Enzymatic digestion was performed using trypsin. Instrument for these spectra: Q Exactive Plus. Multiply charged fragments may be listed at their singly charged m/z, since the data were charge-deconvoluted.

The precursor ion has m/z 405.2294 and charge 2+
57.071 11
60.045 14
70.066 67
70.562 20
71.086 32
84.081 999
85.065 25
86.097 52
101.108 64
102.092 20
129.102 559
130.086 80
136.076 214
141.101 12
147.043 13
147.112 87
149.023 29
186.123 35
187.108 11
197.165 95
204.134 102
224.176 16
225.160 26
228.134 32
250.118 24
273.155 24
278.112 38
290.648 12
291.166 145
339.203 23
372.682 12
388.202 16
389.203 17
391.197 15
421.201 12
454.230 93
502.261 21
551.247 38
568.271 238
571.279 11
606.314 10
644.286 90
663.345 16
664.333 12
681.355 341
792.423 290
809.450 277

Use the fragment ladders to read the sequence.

The uncharged mass of the precursor at m/z 405.2294 (2+) is 808.444 Da.

Reading from the C-terminal end, the y series starts at water plus a proton (19.018):
y1 147.112: +128.094 = K
y2 204.134: +57.022 = G
y3 291.166: +87.032 = S
y4 454.230: +163.064 = Y
y5 568.271: +114.041 = N
y6 681.355: +113.084 = L/I
From the final y ion to the full peptide (MH+): 128.10 = K

The peptide comes out as KLNYSGK, calculated mass 808.444 Da. The steps do not tell L from I, so the letters chosen there are not shown by the ladders.

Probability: 99%
Identified fragments: 60.045: S immonium | 84.081: K-NH3 immonium | 86.097: L/I immonium | 101.108: a1 | 129.102: y1-H2O | 130.086: y1-NH3 | 136.076: Y immonium | 147.112: y1 | 186.123: y2-H2O | 187.108: y2-NH3 | 204.134: y2 | 224.176: b2-H2O | 225.160: b2-NH3 | 273.155: y3-H2O | 291.166: y3 | 339.203: b3-NH3 | 391.197: internal-LNY | 454.230: y4 | 502.261: b4-NH3 | 551.247: y5-NH3 | 568.271: y5 | 663.345: b6 | 664.333: y6-NH3 | 681.355: y6 | 809.450: parent